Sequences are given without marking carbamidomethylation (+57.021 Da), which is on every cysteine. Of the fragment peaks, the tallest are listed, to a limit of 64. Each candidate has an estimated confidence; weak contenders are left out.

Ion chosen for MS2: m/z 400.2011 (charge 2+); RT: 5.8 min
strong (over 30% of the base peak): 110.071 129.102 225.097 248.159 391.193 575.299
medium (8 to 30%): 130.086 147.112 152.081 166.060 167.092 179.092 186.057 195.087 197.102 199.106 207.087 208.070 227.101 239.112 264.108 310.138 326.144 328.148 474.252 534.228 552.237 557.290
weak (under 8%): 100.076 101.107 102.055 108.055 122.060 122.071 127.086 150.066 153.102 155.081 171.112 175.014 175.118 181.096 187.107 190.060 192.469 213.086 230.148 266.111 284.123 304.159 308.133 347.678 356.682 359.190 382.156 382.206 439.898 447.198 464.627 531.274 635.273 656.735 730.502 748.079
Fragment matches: 101.11 imm. K; 102.06 imm. E; 110.07 imm. H; 129.10 y1-H2O; 130.09 y1-NH3; 147.11 y1; 171.11 TP-CO internal; 181.10 TP-H2O internal; 197.10 a2; 199.11 TP internal; 207.09 b2-H2O; 225.10 b2; 227.10 PE internal; 230.15 y2-H2O; 239.11 HT internal; 248.16 y2; 308.13 b3-H2O; 310.14 TPE-H2O internal; 326.14 b3; 328.15 TPE internal; 347.68 y6-H2O(2+); 356.68 y6(2+); 359.19 y3-H2O; 391.19 precursor-H2O(2+); 474.25 y4; 534.23 b5-H2O; 552.24 b5; 557.29 y5-H2O; 575.30 y5; 635.27 b6-H2O
Top candidate: SHTPETK
Assignment confidence: very high, 99%
Mods: none; Theoretical neutral mass: 798.3872 Da; Mass error: +0.6 ppm; Bond coverage: 5 of 6; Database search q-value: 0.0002; Taxon: Brugia malayi; Order not fixed by the main ion series: P4-E5

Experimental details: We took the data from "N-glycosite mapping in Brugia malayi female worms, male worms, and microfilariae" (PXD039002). The sample was obtained from Brugia malayi. Conditions of this sample: material: whole worms; time: adult male; treatment: PNGase F deglycosylation in 18O water; extract: total tryptic peptides (no enrichment). Cleaved with trypsin. Instrument | Q Exactive.